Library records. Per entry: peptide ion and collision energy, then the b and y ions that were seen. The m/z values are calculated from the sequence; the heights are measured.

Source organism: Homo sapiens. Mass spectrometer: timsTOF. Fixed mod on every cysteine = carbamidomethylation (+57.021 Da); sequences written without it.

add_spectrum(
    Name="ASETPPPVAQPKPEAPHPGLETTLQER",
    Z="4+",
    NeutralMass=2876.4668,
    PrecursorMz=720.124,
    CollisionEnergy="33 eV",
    productMz=np.array([288.1190,389.1667,572.3038,837.9259,876.4421,950.4998]),
    i=np.array([454,348,999,908,643,885]),
    ann=["b3","b4","y10++","y15++","y7","y17++"]
)

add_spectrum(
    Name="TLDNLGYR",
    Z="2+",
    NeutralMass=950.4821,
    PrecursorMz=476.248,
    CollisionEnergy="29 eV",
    productMz=np.array([215.1390,330.1660,338.1823,395.2037,444.2089,508.2878,614.3144,622.3307,737.3577,850.4418]),
    i=np.array([280,277,180,973,167,254,152,798,999,126]),
    ann=["b2","b3","y2","y3","b4","y4","b6","y5","y6","y7"]
)

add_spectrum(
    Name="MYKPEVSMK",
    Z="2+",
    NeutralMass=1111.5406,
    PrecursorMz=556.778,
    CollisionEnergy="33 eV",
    productMz=np.array([295.1111,365.1853,464.2537,593.2963,690.3491,748.3698,818.4440,835.4019,981.5074]),
    i=np.array([264,465,430,333,638,291,999,368,486]),
    ann=["b2","y3","y4","y5","y6","b6","y7","b7","y8"]
)

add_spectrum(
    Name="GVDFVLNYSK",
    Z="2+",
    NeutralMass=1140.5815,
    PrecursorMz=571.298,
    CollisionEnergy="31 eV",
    productMz=np.array([234.1448,272.1241,397.2082,419.1925,511.2511,518.2609,624.3351,723.4036,870.4720,985.4989,995.4833]),
    i=np.array([398,483,237,696,573,237,933,999,563,933,237]),
    ann=["y2","b3","y3","b4","y4","b5","y5","y6","y7","y8","b9"]
)

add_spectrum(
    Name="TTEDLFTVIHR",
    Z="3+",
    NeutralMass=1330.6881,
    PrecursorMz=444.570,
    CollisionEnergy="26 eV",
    productMz=np.array([312.1779,386.7269,425.2619,447.1722,524.3303,565.3036,625.3780,707.3246,772.4464,885.5305,1000.5574,1129.6000]),
    i=np.array([769,525,812,539,532,834,776,331,345,518,999,388]),
    ann=["y2","y6++","y3","b4","y4","y9++","y5","b6","y6","y7","y8","y9"]
)

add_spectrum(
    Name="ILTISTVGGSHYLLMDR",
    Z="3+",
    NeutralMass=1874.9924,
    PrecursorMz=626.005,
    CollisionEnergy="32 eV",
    productMz=np.array([227.1754,328.2231,421.1864,474.2420,534.2704,546.2687,574.7795,624.3137,647.3545,674.8375,718.3536,774.8956,810.4178,825.4194,881.9614,947.4767,1034.5088,1091.5303,1148.5518,1229.6525,1247.6201,1435.6998]),
    i=np.array([602,722,177,421,282,531,215,507,354,449,999,511,205,803,382,296,397,201,296,172,268,163]),
    ann=["b2","b3","y3","y7++","y4","y9++","y10++","y11++","y5","y12++","y13++","y14++","y6","y15++","y16++","y7","y8","y9","y10","b12","y11","y13"]
)

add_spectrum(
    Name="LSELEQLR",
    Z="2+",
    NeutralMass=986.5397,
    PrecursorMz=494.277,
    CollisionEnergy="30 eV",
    productMz=np.array([288.2030,330.1660,416.2616,443.2500,545.3042,572.2926,658.3882,787.4308,874.4629]),
    i=np.array([151,166,140,220,372,102,540,999,699]),
    ann=["y2","b3","y3","b4","y4","b5","y5","y6","y7"]
)

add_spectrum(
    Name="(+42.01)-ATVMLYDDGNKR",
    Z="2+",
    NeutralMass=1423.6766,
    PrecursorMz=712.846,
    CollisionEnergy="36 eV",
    productMz=np.array([314.1711,445.2115,474.2783,558.2956,704.3322,721.3589,867.3955,980.4796,1111.5200,1210.5885,1311.6361]),
    i=np.array([802,565,414,453,808,263,427,394,999,394,388]),
    ann=["b3","b4","y4","b5","y6","b6","y7","y8","y9","y10","y11"]
)

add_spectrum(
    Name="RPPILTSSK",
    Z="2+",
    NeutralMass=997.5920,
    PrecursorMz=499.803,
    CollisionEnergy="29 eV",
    productMz=np.array([234.1448,321.1768,464.2980,577.3820,648.3926,678.4297,745.4454,765.4617,842.4982,852.4938]),
    i=np.array([999,796,520,772,374,999,707,861,999,779]),
    ann=["y2","y3","b4","b5","y6","b6","y7","b7","y8","b8"]
)

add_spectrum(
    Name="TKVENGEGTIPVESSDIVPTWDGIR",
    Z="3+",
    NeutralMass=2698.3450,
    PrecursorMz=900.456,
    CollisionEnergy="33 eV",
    productMz=np.array([345.2245,422.7192,460.2514,472.2534,515.2642,528.7955,563.7906,629.3253,629.8250,646.3307,677.8461,721.3621,737.8622,747.3784,758.3679,764.8781,815.3893,822.3916,835.9229,844.4312,878.9336,916.4371,928.4678,943.4996,971.4995,1027.5181,1029.5211,1056.5836,1064.5315,1120.5577,1121.5530,1171.6106,1178.0712,1225.6423,1258.6426,1345.6747,1354.6849,1474.7173,1528.7489,1643.7759,1670.8384]),
    i=np.array([200,342,222,211,355,168,218,109,242,157,244,309,279,50,148,202,146,135,287,999,348,187,575,76,183,222,290,250,213,174,131,172,124,100,141,133,233,159,81,113,74]),
    ann=["y3","y7++","y4","y8++","b10++","y9++","b11++","b6","y11++","y5","b13++","b14++","y13++","y6","b7","b15++","b8","b16++","y15++","y7","b17++","b9","b18++","y8","y18++","b20++","b10","y9","y20++","b21++","y21++","y10","b22++","b12","y11","y12","b13","y13","b15","b16","y15"]
)